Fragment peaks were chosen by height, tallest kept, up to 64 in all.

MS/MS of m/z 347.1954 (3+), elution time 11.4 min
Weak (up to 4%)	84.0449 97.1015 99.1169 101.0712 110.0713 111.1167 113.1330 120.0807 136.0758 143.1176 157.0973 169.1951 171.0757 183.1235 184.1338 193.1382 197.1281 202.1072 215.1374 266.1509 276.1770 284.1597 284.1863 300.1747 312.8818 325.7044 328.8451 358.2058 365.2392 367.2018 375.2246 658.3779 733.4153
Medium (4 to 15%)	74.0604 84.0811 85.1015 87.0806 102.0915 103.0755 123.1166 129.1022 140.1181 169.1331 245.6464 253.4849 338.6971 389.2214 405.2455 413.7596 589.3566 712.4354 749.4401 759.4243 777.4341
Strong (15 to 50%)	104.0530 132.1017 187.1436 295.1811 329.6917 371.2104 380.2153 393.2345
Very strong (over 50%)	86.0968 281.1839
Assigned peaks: 74.0604 = Imm-T | 86.0968 = Imm-L/I | 104.0530 = Imm-M | 110.0713 = Imm-H | 120.0807 = b2-NH3++ | 132.1017 = y1 | 169.1331 = int PV-CO | 197.1281 = int PV | 245.6464 = b4++ | 266.1509 = int PVS-H2O | 284.1597 = int PVS | 295.1811 = b5++ | 329.6917 = b6-H2O++ | 338.6971 = b6++ | 365.2392 = a3 | 375.2246 = b3-H2O | 380.2153 = b7-H2O++ | 389.2214 = b7++ | 393.2345 = b3 | 589.3566 = b5 | 658.3779 = b6-H2O | 749.4401 = a7 | 759.4243 = b7-H2O | 777.4341 = b7
Sequence: RVHPVSTMI
How sure: high
Modified residues: none
Chemical formula: C45H78N14O12S
Calculated mass: 1038.5644 Da
Backbone bonds with an ion: 6 of 8
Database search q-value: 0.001
Protein match: L-lactate dehydrogenase A chain (LDHA, P00338)
Residues: 269-277
Protein's organism: Homo sapiens
Precursor neutral mass: 1038.564 Da
Order not fixed by the main ion series: R1-H3

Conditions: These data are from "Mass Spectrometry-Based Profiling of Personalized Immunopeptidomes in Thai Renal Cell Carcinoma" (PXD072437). The specimen is from Homo sapiens. Sample conditions: material: kidney tumour tissue; clinical group: renal cell carcinoma; extract: HLA class I immunopeptides (W6/32 immunoprecipitation); fraction: 2. No digest: the peptides were measured without adding a protease. Instrument used: Q Exactive HF.